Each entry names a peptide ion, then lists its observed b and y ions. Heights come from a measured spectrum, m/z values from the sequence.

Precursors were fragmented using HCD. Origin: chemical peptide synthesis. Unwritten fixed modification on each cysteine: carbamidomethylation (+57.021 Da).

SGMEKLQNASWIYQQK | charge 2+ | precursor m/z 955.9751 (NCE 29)
147.113 120 "y1"
275.171 330 "y2"
276.101 260 "b3"
403.230 240 "y3"
405.144 410 "b4"
533.239 240 "b5"
566.293 1000 "y4"
646.323 650 "b6"
673.332 70 "b12++"
679.377 350 "y5"
753.907 400 "y12++"
774.381 290 "b7"
818.428 180 "y13++"
865.457 300 "y6"
883.948 50 "y14++"
888.424 170 "b8"
912.459 70 "y15++"
952.489 490 "y7"
959.461 170 "b9"
1023.526 240 "y8"
1046.494 160 "b10"
1137.569 550 "y9"
1232.573 200 "b11"
1265.627 550 "y10"
1345.657 310 "b12"
1378.711 560 "y11"
1506.806 110 "y12"
1508.720 130 "b13"
1636.779 100 "b14"

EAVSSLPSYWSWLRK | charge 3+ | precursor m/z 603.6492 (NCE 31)
147.113 10 "y1"
201.087 190 "b2"
300.155 30 "b3"
303.214 30 "y2"
416.298 30 "y3"
438.248 10 "y6++"
519.780 30 "y7++"
563.296 30 "y8++"
602.377 50 "y4"
611.822 1000 "y9++"
668.364 170 "y10++"
689.409 130 "y5"
711.880 140 "y11++"
755.396 370 "y12++"
804.930 60 "y13++"
875.489 130 "y6"
1038.552 60 "y7"
1125.584 80 "y8"
1222.637 260 "y9"

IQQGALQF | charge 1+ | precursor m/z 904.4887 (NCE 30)
242.150 1000 "b2"
294.145 240 "y2"
370.208 810 "b3"
407.229 70 "y3"
427.230 90 "b4"
498.267 710 "b5"
611.351 260 "b6"
663.346 150 "y6"
739.410 110 "b7"

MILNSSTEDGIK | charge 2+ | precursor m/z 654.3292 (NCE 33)
147.113 130 "y1"
245.132 1000 "b2"
260.197 30 "y2"
317.218 320 "y3"
358.216 100 "b3"
432.245 170 "y4"
472.259 20 "b4"
532.267 10 "y10++"
559.291 20 "b5"
561.288 90 "y5"
662.336 160 "y6"
749.368 250 "y7"
836.400 480 "y8"
950.443 640 "y9"
1063.527 800 "y10"
1176.611 50 "y11"